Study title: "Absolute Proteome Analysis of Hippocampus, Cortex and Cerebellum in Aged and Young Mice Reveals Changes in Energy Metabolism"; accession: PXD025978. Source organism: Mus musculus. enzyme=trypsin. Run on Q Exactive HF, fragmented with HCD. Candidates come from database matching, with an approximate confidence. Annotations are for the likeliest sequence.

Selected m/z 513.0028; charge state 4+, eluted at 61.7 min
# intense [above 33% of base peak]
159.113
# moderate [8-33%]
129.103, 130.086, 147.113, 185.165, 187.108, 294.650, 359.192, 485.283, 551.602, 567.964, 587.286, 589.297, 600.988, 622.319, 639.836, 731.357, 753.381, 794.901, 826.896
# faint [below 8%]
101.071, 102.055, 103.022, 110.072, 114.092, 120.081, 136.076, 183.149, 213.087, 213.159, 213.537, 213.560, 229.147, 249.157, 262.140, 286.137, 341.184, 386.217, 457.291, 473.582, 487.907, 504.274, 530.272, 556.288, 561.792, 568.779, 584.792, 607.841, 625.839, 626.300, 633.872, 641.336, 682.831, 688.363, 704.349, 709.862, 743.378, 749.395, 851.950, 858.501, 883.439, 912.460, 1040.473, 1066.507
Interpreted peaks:
y1 +K: 147.113
y8++: 568.779
y9++ +D: 626.300
y10++ +L: 682.831
y11++ +P: 731.357
y11+++: 487.907
b3 +TRQ: 386.217
b4 +V: 485.283
b5++ +C: 294.650
y1-H2O: 129.103
y1-NH3: 130.086
b5-NH3++: 286.137
a4: 457.291
Q immonium: 101.071
E immonium: 102.055
F immonium: 120.081
Shortlist:
1. TRQVCPLDNREWEFQK, strong, 90%
Calculated mass: 2047.9898 Da | Error: -3.8 ppm | Bonds covered: 7 of 15 | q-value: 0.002 | From protein: E3 ubiquitin-protein ligase RBX1 (Rbx1, P62878) | Organism: Mus musculus | Neutral mass: 2047.982 Da | Order taken from the database: T1-Q3, N9-Q15